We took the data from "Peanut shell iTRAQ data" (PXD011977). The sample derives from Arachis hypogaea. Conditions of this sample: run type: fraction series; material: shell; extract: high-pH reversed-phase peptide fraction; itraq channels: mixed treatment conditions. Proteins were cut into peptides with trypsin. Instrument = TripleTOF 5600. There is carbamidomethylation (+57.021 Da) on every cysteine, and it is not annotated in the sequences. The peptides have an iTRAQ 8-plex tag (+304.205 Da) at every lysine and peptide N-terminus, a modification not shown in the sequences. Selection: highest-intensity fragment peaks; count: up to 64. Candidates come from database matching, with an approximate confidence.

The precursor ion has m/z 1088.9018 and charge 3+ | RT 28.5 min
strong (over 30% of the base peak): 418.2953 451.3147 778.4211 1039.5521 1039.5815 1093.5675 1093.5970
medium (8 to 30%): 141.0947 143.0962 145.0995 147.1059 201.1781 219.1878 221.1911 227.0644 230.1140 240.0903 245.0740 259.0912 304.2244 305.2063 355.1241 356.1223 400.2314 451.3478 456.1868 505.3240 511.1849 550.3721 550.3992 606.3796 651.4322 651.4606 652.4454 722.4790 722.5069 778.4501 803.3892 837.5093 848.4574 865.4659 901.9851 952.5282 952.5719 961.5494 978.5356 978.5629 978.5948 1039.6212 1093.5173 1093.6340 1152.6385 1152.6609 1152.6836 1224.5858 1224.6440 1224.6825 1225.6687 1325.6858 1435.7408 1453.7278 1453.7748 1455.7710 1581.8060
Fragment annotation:
b1: 418.2953
y1: 451.3147
b2: 505.3240
b3: 606.3796
y3: 651.4322
y4: 722.4790
b5: 778.4211
y5: 837.5093
b6: 865.4659
y6: 952.5282
b7: 978.5356
y7: 1039.5521
b8: 1093.5675
y8: 1152.6385
b9: 1224.5858
b11: 1453.7278
Best match: LSTGDSLDMTQQDESSIISN[+0.9840]DATVK
Match confidence: 0.98
Other contenders: none in contention
Modifications: deamidation on N20; Chemical formula: C121[13C]14H226N34[15N]2O54S; Monoisotopic mass: 3263.6176 Da; Mass error: +20.2 ppm; Share of listed intensity explained: 40%; Backbone bonds with an ion: 16 of 24; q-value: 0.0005; Observed mass: 3263.684 Da; Residues the ladder does not order: G4-D5, T10-Q11, Q12-I17, T23-V24